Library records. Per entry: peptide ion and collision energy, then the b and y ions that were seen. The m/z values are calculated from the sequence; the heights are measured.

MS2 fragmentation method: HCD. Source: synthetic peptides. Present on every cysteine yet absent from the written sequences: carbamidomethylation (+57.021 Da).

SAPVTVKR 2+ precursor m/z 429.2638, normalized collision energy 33
BEGIN PEAKS
159.076|130 <b2>,
175.119|240 <y1>,
252.169|20 <y4^2>,
256.129|30 <b3>,
301.703|50 <y5^2>,
303.214|50 <y2>,
350.229|999 <y6^2>,
385.748|30 <y7^2>,
402.282|80 <y3>,
503.330|969 <y4>,
602.398|440 <y5>,
699.451|619 <y6>
END PEAKS

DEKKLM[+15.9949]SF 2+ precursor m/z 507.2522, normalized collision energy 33
BEGIN PEAKS
166.086|914 <y1>,
245.077|383 <b2>,
253.118|999 <y2>,
373.172|64 <b3>,
385.217|234 <y6^2>,
400.154|128 <y3>,
424.713|106 <b7^2>,
449.739|553 <y7^2>,
501.267|170 <b4>,
513.238|85 <y4>,
614.351|255 <b5>,
641.333|425 <y5>,
761.386|213 <b6>,
769.428|638 <y6>,
898.470|42 <y7>
END PEAKS

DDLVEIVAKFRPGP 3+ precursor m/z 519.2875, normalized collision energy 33
BEGIN PEAKS
116.071|60 <y1>,
173.092|20 <y2>,
231.061|320 <b2>,
270.145|100 <y3>,
344.145|120 <b3>,
351.208|30 <y6^2>,
386.727|90 <y7^2>,
426.246|80 <y4>,
436.261|180 <y8^2>,
443.214|20 <b4>,
492.803|230 <y9^2>,
557.324|719 <y10^2>,
573.314|340 <y5>,
606.859|999 <y11^2>,
663.401|420 <y12^2>,
701.409|240 <y6>,
720.914|50 <y13^2>,
772.446|470 <y7>,
871.515|330 <y8>,
984.599|80 <y9>,
1113.641|70 <y10>
END PEAKS

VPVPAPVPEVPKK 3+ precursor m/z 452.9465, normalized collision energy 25
BEGIN PEAKS
147.113|30 <y1>,
197.128|200 <b2>,
236.168|10 <y4^2>,
296.197|70 <b3>,
349.216|829 <y6^2>,
372.261|210 <y3>,
393.250|20 <b4>,
447.276|110 <y8^2>,
464.287|829 <b5>,
471.329|100 <y4>,
482.795|20 <y9^2>,
531.321|340 <y10^2>,
561.340|200 <b6>,
580.856|80 <y11^2>,
600.372|80 <y5>,
629.382|40 <y12^2>,
660.408|270 <b7>,
697.424|999 <y6>,
796.493|20 <y7>,
886.503|30 <b9>,
893.545|80 <y8>,
964.583|10 <y9>,
1061.635|20 <y10>
END PEAKS

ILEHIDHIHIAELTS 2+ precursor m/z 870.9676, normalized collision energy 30
BEGIN PEAKS
207.098|110 <y2>,
227.175|120 <b2>,
320.182|30 <y3>,
356.218|30 <b3>,
429.727|20 <b7^2>,
493.277|190 <b4>,
554.799|659 <b9^2>,
606.361|100 <b5>,
611.341|270 <b10^2>,
646.859|320 <b11^2>,
693.362|40 <y12^2>,
711.380|999 <b12^2>,
721.388|90 <b6>,
757.884|20 <y13^2>,
767.922|260 <b13^2>,
770.404|90 <y7>,
814.426|30 <y14^2>,
818.446|80 <b14^2>,
858.447|140 <b7>,
883.488|20 <y8>,
971.531|250 <b8>,
1020.547|30 <y9>,
1108.590|190 <b9>,
1135.574|60 <y10>,
1221.674|90 <b10>,
1248.658|40 <y11>,
1292.711|50 <b11>,
1385.717|20 <y12>,
1421.754|30 <b12>
END PEAKS